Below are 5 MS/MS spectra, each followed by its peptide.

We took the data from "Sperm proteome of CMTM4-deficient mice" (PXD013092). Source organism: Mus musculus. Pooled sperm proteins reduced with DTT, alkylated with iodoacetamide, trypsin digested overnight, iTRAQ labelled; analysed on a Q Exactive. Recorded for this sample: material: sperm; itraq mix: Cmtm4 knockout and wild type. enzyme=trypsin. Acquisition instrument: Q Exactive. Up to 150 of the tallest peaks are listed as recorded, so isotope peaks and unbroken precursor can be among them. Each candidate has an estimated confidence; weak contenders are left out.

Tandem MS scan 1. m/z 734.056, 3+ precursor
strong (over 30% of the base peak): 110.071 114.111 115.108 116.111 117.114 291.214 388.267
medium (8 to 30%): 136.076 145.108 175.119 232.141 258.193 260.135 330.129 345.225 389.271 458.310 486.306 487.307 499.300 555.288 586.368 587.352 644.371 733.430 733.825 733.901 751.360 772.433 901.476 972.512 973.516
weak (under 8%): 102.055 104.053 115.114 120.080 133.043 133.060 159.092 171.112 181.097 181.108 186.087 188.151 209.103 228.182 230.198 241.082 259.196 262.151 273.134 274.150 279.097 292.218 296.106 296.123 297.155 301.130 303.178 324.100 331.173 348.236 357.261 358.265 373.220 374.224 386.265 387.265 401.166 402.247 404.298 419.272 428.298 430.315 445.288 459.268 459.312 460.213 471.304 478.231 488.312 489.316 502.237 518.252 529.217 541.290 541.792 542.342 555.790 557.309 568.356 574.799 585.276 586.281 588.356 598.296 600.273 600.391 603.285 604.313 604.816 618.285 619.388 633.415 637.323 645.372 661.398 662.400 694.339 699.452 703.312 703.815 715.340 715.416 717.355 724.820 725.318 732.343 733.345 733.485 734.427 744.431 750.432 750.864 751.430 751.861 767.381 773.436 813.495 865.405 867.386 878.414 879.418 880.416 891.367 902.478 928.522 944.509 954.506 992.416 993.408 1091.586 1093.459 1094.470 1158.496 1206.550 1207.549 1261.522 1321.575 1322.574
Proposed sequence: (+144.10)-SLLEGQEAHYN(+0.98)NLPTPK(+144.10) [0.98]
Theoretical neutral mass: 2199.1415 Da
From protein: Keratin, type I cytoskeletal 19 (Krt19, P19001)
Species: Mus musculus
Ions assigned:
102.055,imm E
110.071,imm H
114.111,reporter ion
115.108,reporter ion
115.114,reporter ion
116.111,reporter ion
117.114,reporter ion
136.076,imm Y
145.108,cleaved tag
181.108,AH-28 internal
186.087,GQ internal
209.103,AH internal
232.141,b1
273.134,HY-28 internal
279.097,YN(+0.98) internal
291.214,y1
292.218,y1 iso1
301.130,HY internal
345.225,b2
388.267,y2
389.271,y2 iso1
430.315,a3
458.310,b3
459.312,b3 iso1
471.304,y3-18
489.316,y3
555.288,b9^2+
555.790,b9^2+ iso1
568.356,y4-18
586.368,y4
587.352,b4
588.356,b4 iso1
644.371,b5
645.372,b5 iso1
694.339,b11^2+
699.452,y5
751.360,b12^2+
751.861,b12^2+ iso1
772.433,b6
773.436,b6 iso1
813.495,y6
901.476,b7
902.478,b7 iso1
928.522,y7
954.506,b8-18
972.512,b8
973.516,b8 iso1
1091.586,y8

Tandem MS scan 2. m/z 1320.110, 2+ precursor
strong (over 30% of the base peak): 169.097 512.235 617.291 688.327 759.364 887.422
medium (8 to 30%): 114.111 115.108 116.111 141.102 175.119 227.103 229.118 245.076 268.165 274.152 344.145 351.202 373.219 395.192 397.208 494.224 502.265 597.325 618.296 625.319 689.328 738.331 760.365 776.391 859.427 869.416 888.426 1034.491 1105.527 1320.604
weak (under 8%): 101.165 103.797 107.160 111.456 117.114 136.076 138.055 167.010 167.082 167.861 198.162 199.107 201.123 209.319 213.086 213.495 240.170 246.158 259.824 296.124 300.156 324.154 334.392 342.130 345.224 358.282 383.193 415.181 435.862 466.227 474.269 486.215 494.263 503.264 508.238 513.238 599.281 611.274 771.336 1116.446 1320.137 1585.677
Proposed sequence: (+144.10)-EVEDAAQFATTDPEPAVEDIANY [0.90]
Theoretical neutral mass: 2638.2044 Da
From protein: Pyruvate dehydrogenase E1 component subunit alpha, testis-specific form, mitochondrial (Pdha2, P35487)
Species: Mus musculus
Specificity: one end was not made by the enzyme
Ions assigned:
114.111,reporter ion
115.108,reporter ion
116.111,reporter ion
117.114,reporter ion
136.076,imm Y
141.102,PA-28 internal
169.097,PA internal
199.107,PE-28 internal
201.123,VE-28 internal
213.086,DP internal
227.103,PE internal
229.118,VE internal
245.076,ED internal
246.158,a1
268.165,PAV internal
274.152,b1
296.124,y2
300.156,AVE internal
324.154,PEP internal
342.130,DPE internal
344.145,VED internal
345.224,a2
373.219,b2
395.192,PEPA internal
397.208,EPAV internal
415.181,VEDA internal
474.269,a3
494.263,PEPAV internal
502.265,b3
503.264,b3 iso1
512.235,PAVED internal
513.238,PAVED internal iso1
599.281,b4-18
617.291,b4
618.296,b4 iso1
625.319,PAVEDI internal
688.327,b5
689.328,b5 iso1
759.364,b6
760.365,b6 iso1
859.427,a7
869.416,b7-18
887.422,b7
888.426,b7 iso1
1034.491,b8
1105.527,b9

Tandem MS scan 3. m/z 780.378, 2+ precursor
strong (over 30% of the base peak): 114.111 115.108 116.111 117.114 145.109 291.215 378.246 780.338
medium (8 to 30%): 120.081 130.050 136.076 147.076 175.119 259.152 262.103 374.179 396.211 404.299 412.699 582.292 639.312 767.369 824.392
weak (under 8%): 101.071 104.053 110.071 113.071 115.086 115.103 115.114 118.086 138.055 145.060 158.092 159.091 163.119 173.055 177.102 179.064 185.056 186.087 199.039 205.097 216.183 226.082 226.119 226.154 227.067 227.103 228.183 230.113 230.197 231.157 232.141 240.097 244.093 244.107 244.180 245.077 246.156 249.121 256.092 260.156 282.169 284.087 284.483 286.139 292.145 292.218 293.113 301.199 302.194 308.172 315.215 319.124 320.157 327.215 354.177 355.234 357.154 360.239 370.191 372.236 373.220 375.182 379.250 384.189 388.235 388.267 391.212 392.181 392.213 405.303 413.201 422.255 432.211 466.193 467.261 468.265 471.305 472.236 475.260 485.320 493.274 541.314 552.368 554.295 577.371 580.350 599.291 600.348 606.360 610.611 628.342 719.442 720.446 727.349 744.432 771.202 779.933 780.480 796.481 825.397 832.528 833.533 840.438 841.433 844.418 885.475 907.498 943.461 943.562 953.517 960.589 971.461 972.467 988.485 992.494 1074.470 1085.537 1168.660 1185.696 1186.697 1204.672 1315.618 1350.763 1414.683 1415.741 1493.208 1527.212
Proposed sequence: (+144.10)-HNWGQGFRLGDQ isolated at M+1 [0.90]
Theoretical neutral mass: 1557.7559 Da
From protein: Derlin-1 (Derl1, Q99J56)
Species: Mus musculus
Ions assigned:
101.071,imm Q
110.071,imm H
114.111,reporter ion
115.103,reporter ion
115.108,reporter ion
115.114,reporter ion
116.111,reporter ion
117.114,reporter ion
120.081,imm F
130.050,y1-17
145.109,cleaved tag
147.076,y1
159.091,imm W
244.093,y2-18
245.077,y2-17
262.103,y2
282.169,b1
286.139,LGD internal
319.124,y3
327.215,RLG internal
396.211,b2
412.699,b6^2+
413.201,b6^2+ iso1
432.211,y4
554.295,a3
582.292,b3
639.312,b4
767.369,b5
824.392,b6
825.397,b6 iso1
943.461,a7
971.461,b7
972.467,b7 iso1

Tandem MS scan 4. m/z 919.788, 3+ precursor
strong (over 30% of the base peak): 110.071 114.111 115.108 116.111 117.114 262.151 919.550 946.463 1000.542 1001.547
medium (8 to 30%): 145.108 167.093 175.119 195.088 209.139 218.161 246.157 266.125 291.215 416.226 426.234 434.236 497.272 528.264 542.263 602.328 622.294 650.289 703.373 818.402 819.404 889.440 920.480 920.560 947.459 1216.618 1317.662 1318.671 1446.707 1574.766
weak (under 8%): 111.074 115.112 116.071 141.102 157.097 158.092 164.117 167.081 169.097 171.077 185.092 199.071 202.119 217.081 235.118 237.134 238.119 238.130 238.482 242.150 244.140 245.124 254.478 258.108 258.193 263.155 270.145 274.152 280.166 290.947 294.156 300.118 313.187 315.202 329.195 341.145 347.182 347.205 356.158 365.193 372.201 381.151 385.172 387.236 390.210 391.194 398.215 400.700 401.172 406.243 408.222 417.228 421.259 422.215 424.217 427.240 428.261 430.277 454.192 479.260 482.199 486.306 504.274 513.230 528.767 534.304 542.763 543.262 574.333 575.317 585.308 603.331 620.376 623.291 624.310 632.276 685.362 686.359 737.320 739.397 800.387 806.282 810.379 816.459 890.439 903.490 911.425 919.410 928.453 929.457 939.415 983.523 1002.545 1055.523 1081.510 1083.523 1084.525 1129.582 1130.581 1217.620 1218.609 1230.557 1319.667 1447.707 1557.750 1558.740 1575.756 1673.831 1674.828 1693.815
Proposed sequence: (+144.10)-TTSPATDAGHVQETSEPSLQALESR isolated at M+1 [0.99]
Theoretical neutral mass: 2755.3382 Da
From protein: Aminoacyl tRNA synthase complex-interacting multifunctional protein 2 (Aimp2, Q8R010)
Species: Mus musculus
Ions assigned:
110.071,imm H
111.074,imm H iso1
114.111,reporter ion
115.108,reporter ion
115.112,reporter ion
116.111,reporter ion
117.114,reporter ion
141.102,PA-28 internal
145.108,cleaved tag
157.097,SP-28 internal
158.092,y1-17
167.081,SP-18 internal
167.093,GH-28 internal
169.097,PA internal
175.119,y1
185.092,SP internal
195.088,GH internal
199.071,TD-18 internal
209.139,HV-28 internal
217.081,TD internal
218.161,a1
237.134,HV internal
242.150,LQ internal
244.140,y2-18
245.124,y2-17
246.157,b1
258.108,QE internal
262.151,y2
263.155,y2 iso1
266.125,AGH internal
270.145,PAT internal
294.156,GHV internal
313.187,LQA internal
329.195,b2-18
347.205,b2
365.193,HVQ internal
381.151,DAGH internal
385.172,PATD internal
391.194,y3
406.243,a3
416.226,b3-18
417.228,b3-18 iso1
422.215,GHVQ internal
426.234,PSLQ internal
427.240,PSLQ internal iso1
434.236,b3
497.272,PSLQA internal
504.274,y4
513.230,PATDAG internal
542.263,b10^2+
542.763,b10^2+ iso1
543.262,b10^2+ iso2
574.333,a5
575.317,y5
602.328,b5
603.331,b5 iso1
685.362,b6-18
686.359,b6-18 iso1
703.373,b6
800.387,b7-18
816.459,y7
818.402,b7
819.404,b7 iso1
889.440,b8
890.439,b8 iso1
903.490,y8
928.453,b9-18
929.457,b9-18 iso1
946.463,b9
947.459,b9 iso1
983.523,y9-17
1000.542,y9
1001.547,y9 iso1
1002.545,y9 iso2
1055.523,a10
1083.523,b10
1084.525,b10 iso1
1129.582,y10
1130.581,y10 iso1
1216.618,y11
1217.620,y11 iso1
1317.662,y12
1318.671,y12 iso1
1319.667,y12 iso2
1446.707,y13
1447.707,y13 iso1
1557.750,y14-17
1558.740,y14-17 iso1
1574.766,y14
1575.756,y14 iso1
1673.831,y15
1674.828,y15 iso1

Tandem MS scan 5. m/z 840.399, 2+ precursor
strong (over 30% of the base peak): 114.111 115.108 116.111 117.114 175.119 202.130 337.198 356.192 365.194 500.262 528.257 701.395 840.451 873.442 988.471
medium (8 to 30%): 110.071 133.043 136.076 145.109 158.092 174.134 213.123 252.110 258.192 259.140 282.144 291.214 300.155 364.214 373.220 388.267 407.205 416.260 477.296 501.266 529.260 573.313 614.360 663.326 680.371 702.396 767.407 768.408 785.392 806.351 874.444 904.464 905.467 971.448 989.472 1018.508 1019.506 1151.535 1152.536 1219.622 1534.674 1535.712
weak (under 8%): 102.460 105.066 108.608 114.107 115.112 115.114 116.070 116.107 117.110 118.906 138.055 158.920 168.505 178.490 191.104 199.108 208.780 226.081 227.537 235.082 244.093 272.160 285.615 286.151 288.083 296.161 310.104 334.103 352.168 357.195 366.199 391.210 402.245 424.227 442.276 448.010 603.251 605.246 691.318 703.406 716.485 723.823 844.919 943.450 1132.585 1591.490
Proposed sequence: (+144.10)-GYYYN(+0.98)GDSAGLPTR isolated at M+1 [0.90]
Theoretical neutral mass: 1677.7757 Da
From protein: Ubiquitin-like modifier-activating enzyme ATG7 (Atg7, Q9D906)
Species: Mus musculus
Ions assigned:
114.107,reporter ion
114.111,reporter ion
115.108,reporter ion
115.112,reporter ion
115.114,reporter ion
116.107,reporter ion
116.111,reporter ion
117.110,reporter ion
117.114,reporter ion
136.076,imm Y
145.109,cleaved tag
158.092,y1-17
174.134,a1
175.119,y1
199.108,PT internal
202.130,b1
259.140,y2-17
288.083,N(+0.98)GD internal
337.198,a2
356.192,y3-17
357.195,y3-17 iso1
365.194,b2
366.199,b2 iso1
373.220,y3
500.262,a3
501.266,a3 iso1
528.257,b3
529.260,b3 iso1
614.360,y6
663.326,a4
691.318,b4
701.395,y7
702.396,y7 iso1
806.351,b5
873.442,y9
874.444,y9 iso1
971.448,y10-17
988.471,y10
989.472,y10 iso1
1151.535,y11
1152.536,y11 iso1